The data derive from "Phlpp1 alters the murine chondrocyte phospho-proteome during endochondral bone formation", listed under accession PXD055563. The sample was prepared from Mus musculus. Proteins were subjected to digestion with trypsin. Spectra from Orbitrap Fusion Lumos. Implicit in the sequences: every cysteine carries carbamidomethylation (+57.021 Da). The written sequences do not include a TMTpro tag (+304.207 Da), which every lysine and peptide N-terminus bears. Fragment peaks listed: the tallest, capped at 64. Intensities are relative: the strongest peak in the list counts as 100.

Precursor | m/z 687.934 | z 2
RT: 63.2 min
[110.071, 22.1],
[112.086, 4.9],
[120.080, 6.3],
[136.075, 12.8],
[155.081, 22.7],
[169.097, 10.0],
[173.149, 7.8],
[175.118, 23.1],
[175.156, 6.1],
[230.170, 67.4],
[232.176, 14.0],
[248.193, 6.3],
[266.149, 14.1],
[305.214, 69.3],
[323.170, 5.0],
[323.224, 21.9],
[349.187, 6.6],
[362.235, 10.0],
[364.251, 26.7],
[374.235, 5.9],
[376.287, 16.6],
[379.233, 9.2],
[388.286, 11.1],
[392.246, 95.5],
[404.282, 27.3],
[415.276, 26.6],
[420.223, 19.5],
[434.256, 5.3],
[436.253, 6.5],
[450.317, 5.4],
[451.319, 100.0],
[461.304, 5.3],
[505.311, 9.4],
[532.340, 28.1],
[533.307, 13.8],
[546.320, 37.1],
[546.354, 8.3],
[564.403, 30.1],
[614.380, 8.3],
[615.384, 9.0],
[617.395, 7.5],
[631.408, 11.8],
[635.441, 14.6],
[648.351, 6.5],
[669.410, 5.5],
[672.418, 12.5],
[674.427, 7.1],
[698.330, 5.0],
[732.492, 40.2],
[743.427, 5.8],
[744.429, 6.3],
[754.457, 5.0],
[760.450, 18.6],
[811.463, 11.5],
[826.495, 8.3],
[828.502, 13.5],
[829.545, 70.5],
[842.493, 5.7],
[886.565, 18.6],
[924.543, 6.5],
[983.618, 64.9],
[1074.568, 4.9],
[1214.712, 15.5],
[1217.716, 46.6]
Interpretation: SPGPPALK
Certainty: 0.99
Other candidates: none close
PTMs: only the fixed ones; Formula: C51[13C]14H109N11[15N]4O16; Backbone bonds with an ion: 7 of 7; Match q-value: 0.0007; Protein match: Interferon regulatory factor 2-binding protein 1 (Irf2bp1, Q8R3Y8); Organism: Mus musculus; Stretches of unproven order: none
Fragment ions: 155.081 [PG internal], 169.097 [PA internal], 266.149 [PPA internal], 305.214 [intact tag], 323.170 [GPPA internal], 349.187 [PGPP internal], 364.251 [a1], 379.233 [PPAL internal], 392.246 [b1], 415.276 [y5^2], 420.223 [PGPPA internal], 451.319 [y1], 461.304 [a2], 533.307 [PGPPAL internal], 546.320 [b3], 564.403 [y2], 635.441 [y3], 732.492 [y4], 811.463 [b6], 829.545 [y5], 886.565 [y6], 924.543 [b7], 983.618 [y7]